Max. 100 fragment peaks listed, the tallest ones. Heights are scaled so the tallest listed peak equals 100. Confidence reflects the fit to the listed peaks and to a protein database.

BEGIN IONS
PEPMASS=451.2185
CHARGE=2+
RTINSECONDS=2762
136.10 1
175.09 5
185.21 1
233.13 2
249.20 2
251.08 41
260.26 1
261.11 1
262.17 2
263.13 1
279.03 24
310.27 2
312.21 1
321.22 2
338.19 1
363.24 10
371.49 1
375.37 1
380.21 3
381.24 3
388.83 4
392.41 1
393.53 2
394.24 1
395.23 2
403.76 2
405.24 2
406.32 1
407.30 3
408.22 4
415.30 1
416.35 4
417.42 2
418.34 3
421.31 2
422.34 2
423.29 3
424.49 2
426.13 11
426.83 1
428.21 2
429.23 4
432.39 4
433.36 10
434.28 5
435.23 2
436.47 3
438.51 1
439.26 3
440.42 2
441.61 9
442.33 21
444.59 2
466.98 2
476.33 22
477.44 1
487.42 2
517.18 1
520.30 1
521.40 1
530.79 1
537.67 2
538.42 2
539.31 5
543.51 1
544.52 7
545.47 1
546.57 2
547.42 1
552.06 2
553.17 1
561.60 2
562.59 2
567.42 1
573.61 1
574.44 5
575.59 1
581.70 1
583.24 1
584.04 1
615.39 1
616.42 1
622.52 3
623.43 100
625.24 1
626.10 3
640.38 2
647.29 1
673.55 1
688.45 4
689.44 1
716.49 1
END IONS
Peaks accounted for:
y(3): 363.24
y(4): 476.33
y(5): 623.43
b(2): 279.03
b(3): 426.13
b(4): 539.31
b(3)-H2O: 408.22
a(2): 251.08
parent-H2O^2: 442.33
y(4) M+1: 477.44
What it could be: {"DYFITDK": "95%"}
Molecular formula: C42H60N8O14; Bonds covered: 3 of 6; Organism: Butyrivibrio fibrisolvens; Observed mass: 900.422 Da

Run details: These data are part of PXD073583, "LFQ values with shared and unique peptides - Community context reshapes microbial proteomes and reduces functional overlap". Sample details: medium: YCFA medium. Enzymatic digestion was performed using trypsin. Fragmented using CID. Fragments were measured at unit resolution, so match them within 0.5 m/z.